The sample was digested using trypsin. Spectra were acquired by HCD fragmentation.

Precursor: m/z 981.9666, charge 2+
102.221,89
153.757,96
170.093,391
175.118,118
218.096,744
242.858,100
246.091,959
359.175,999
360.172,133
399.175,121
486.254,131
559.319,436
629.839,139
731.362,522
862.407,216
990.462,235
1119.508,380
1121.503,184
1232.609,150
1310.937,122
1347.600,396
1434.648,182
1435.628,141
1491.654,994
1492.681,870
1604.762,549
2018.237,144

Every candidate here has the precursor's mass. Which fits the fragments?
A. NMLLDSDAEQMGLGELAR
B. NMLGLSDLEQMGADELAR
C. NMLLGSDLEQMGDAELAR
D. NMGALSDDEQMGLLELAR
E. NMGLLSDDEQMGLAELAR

C

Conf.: 99%
Ion assignments:
175.118	y1
218.096	a2
246.091	b2
359.175	b3
559.319	y5
731.362	y7
862.407	y8
990.462	y9
1119.508	y10
1232.609	y11
1347.600	y12
1434.648	y13
1491.654	y14
1604.762	y15